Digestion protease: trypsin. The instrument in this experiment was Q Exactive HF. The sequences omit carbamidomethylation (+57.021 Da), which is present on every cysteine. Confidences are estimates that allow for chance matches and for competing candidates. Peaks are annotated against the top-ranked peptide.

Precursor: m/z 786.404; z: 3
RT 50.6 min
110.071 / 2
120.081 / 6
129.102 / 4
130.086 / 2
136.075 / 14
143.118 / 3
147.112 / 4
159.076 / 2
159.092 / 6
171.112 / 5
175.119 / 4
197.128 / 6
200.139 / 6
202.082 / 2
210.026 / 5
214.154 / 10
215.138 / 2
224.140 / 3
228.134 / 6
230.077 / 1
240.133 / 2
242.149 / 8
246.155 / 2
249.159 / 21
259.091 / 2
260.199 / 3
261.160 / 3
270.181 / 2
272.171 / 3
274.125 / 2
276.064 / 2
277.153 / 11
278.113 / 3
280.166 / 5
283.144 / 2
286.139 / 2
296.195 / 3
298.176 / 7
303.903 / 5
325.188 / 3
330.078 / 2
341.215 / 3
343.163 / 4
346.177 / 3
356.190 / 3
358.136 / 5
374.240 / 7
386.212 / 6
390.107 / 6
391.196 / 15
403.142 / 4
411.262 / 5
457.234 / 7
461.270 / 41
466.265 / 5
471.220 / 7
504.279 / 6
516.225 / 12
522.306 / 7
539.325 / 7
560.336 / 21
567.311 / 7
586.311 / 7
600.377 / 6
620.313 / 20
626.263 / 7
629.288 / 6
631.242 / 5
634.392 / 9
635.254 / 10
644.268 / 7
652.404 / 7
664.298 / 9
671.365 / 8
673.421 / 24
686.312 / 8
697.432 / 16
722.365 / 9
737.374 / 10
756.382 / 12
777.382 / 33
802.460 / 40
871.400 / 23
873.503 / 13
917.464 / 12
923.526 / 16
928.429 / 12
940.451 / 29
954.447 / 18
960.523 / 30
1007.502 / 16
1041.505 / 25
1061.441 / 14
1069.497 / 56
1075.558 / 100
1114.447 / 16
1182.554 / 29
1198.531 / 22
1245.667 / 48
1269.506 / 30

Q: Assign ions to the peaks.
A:
147.11	y(1)+
260.20	y(2)+
374.24	y(3)+
461.27	y(4)+
560.34	y(5)+
673.42	y(6)+
802.46	y(7)+
873.50	y(8)+
960.52	y(9)+
1075.56	y(10)+
1245.67	y(12)+
242.15	b(2)+
539.33	b(5)+
652.40	b(6)+
1041.51	b(9)+
129.10	y(1)-H2O+
130.09	y(1)-NH3+
586.31	y(11)-NH3++
224.14	b(2)-H2O+
634.39	b(6)-H2O+
214.15	a(2)+
280.17	int(LPS-H2O)
286.14	int(GLD)
298.18	int(LPS)
356.19	int(NAGL)
358.14	int(DNAG)
390.11	int(CDN)
403.14	int(DSAE)
411.26	int(LPSI)
686.31	int(PSIICD)

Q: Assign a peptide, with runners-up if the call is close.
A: QLPSIICDNAGLDSAELVSNLK 0.99

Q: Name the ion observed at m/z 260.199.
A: You are looking at y(2)+ at m/z 260.199, which corresponds to the last 2 residues (LK), charge 1+.

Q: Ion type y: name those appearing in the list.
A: y1, y2, y3, y4, y5, y6, y7, y8, y9, y10 and y12.

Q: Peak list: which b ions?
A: b2, b5, b6 and b9.

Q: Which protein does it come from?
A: CCT-beta (PPAR00522_LOCUS9450, A0A7S0UYV1, Polytomella parva), residues 445 to 466.